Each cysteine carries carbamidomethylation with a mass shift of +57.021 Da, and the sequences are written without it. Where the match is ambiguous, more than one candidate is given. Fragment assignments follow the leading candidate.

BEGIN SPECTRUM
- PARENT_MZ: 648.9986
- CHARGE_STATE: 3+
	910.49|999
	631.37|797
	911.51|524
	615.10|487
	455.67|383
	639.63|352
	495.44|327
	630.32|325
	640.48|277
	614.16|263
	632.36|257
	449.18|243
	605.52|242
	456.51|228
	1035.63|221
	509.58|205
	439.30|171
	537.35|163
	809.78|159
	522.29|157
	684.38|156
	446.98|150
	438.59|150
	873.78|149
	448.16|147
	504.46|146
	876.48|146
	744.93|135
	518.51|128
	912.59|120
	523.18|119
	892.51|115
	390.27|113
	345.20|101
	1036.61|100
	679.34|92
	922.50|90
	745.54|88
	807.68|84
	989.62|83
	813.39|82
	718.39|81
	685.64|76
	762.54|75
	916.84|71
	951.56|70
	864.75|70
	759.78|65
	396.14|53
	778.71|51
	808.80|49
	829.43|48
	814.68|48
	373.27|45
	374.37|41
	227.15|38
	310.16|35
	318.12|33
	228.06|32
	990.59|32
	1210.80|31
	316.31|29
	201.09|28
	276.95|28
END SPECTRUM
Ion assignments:
a3 310.16
y3-NH3 373.27
y3 390.27
y7²⁺ 455.67
b9-H2O²⁺ 509.58
b9²⁺ 518.51
y4 537.35
b11²⁺ 631.37
b6 679.34
y5 684.38
b13²⁺ 778.71
b7 807.68
b7 isotope 808.80
y6 813.39
y7-H2O 892.51
y7 910.49
y7 isotope 911.51
y15²⁺ 916.84
b8 922.50
b9 1035.63
b9 isotope 1036.61
Proposed sequence: IHSIEVQS[Formyl]LPEFFTNR
Match confidence: 80%
Next best: [Formyl]-IHSIEVQSLPEFFTNR - 5%
The doubt is over which residue is modified.
Source protein: SWI/SNF complex subunit SWI3 (SWI3, P32591); Observed mass: 1943.974 Da

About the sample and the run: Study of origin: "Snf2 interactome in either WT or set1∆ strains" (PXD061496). Taxonomy: Saccharomyces cerevisiae. The peptides result from digestion with trypsin. The instrument used was Orbitrap Fusion. Low-resolution MS/MS; allow 0.5 m/z on fragment masses.